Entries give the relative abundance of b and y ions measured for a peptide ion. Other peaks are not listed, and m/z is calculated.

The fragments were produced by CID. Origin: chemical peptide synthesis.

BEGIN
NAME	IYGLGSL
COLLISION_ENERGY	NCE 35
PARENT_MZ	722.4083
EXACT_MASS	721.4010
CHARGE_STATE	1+
219.134 [3] [y2+]
276.155 [7] [y3+]
277.155 [13] [b2+]
334.176 [71] [b3+]
389.239 [22] [y4+]
446.261 [100] [y5+]
447.260 [59] [b4+]
504.282 [52] [b5+]
591.314 [57] [b6+]
609.324 [35] [y6+]
END

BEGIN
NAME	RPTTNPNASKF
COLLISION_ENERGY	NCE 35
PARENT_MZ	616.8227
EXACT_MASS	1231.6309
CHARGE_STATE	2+
254.161 [6] [b2+]
283.650 [2] [y5++]
294.181 [12] [y2+]
355.209 [2] [b3+]
381.213 [12] [y3+]
391.201 [5] [b7++]
426.720 [20] [b8++]
439.722 [2] [y8++]
452.250 [11] [y4+]
456.257 [6] [b4+]
470.236 [10] [b9++]
490.246 [1] [y9++]
534.283 [15] [b10++]
570.299 [46] [b5+]
663.346 [14] [y6+]
667.352 [2] [b6+]
777.389 [3] [y7+]
781.395 [20] [b7+]
852.432 [78] [b8+]
878.437 [1] [y8+]
939.464 [100] [b9+]
979.484 [2] [y9+]
1067.559 [4] [b10+]
1076.537 [5] [y10+]
END

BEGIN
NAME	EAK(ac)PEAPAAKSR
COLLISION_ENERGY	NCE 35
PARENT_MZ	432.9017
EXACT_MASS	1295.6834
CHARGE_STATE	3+
315.190 [2] [y6++]
350.709 [5] [y7++]
371.193 [2] [b3+]
415.230 [1] [y8++]
463.756 [100] [y9++]
548.809 [1] [y10++]
END

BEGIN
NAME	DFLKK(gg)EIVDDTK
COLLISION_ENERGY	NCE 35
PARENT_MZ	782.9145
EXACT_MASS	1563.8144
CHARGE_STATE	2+
248.160 [18] [y2+]
263.103 [7] [b2+]
345.687 [1] [y6++]
363.187 [13] [y3+]
376.187 [5] [b3+]
478.214 [16] [y4+]
504.282 [2] [b4+]
531.277 [2] [y8++]
544.311 [2] [b8++]
577.283 [19] [y5+]
595.325 [50] [y9++]
601.824 [3] [b9++]
651.867 [30] [y10++]
659.338 [15] [b10++]
690.367 [15] [y6+]
709.862 [5] [b11++]
725.401 [100] [y11++]
746.420 [14] [b5+]
819.409 [22] [y7+]
875.462 [7] [b6+]
988.546 [12] [b7+]
1061.547 [41] [y8+]
1087.615 [19] [b8+]
1189.642 [11] [y9+]
1202.642 [20] [b9+]
1302.726 [2] [y10+]
1317.668 [37] [b10+]
1418.716 [6] [b11+]
END

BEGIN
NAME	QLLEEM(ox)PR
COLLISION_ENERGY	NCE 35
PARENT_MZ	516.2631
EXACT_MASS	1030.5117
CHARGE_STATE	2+
175.119 [4] [y1+]
242.150 [17] [b2+]
272.172 [66] [y2+]
339.150 [10] [y5++]
355.234 [13] [b3+]
395.692 [59] [y6++]
419.207 [50] [y3+]
452.234 [6] [y7++]
484.277 [11] [b4+]
548.250 [100] [y4+]
613.319 [4] [b5+]
677.292 [98] [y5+]
760.355 [4] [b6+]
790.376 [62] [y6+]
903.460 [2] [y7+]
END

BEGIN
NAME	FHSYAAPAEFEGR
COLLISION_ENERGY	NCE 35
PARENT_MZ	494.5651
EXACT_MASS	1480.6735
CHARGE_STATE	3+
175.119 [5] [y1+]
232.140 [7] [y2+]
254.629 [3] [y4++]
285.135 [1] [b2+]
303.637 [1] [b5++]
319.151 [3] [y5++]
339.156 [9] [b6++]
361.183 [10] [y3+]
387.682 [21] [b7++]
403.196 [100] [y7++]
423.201 [28] [b8++]
438.714 [3] [y8++]
474.233 [10] [y9++]
487.722 [14] [b9++]
508.251 [27] [y4+]
535.230 [3] [b4+]
555.764 [2] [y10++]
561.256 [16] [b10++]
599.280 [6] [y11++]
606.267 [4] [b5+]
625.777 [10] [b11++]
637.294 [17] [y5+]
654.288 [5] [b12++]
667.810 [1] [y12++]
677.304 [62] [b6+]
708.331 [7] [y6+]
805.384 [7] [y7+]
845.394 [5] [b8+]
974.437 [3] [b9+]
END